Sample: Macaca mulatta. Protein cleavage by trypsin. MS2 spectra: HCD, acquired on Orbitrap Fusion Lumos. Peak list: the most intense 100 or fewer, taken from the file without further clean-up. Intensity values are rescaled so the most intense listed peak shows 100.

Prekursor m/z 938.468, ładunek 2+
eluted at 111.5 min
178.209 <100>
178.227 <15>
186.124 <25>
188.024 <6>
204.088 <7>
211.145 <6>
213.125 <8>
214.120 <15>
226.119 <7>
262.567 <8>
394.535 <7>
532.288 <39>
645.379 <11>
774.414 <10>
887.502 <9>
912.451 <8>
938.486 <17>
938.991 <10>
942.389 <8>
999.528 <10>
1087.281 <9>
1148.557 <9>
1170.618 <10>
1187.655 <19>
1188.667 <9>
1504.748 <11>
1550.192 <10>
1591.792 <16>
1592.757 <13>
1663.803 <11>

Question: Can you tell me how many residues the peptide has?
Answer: The peptide is 17 residues long.

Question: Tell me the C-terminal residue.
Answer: That is arginine (R).

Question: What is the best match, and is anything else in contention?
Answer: NVASGEMNSVLEIPYPR
Conf.: 99%

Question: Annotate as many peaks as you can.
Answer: 532.288 y4+, 645.379 y5+, 774.414 y6+, 887.502 y7+, 1187.655 y10+, 1504.748 y13+, 1591.792 y14+, 214.120 b2+, 1170.618 y10-NH3+, 186.124 a2+, 211.145 internal IP, 1188.667 y10+ isotope

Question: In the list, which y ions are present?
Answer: y4, y5, y6, y7, y10, y13 and y14.

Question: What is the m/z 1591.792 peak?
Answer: Ion: y14+. m/z: 1591.792. Corresponds to the last 14 residues (SGEMNSVLEIPYPR), charge 1+.

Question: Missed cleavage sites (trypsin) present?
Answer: Missed sites: 0.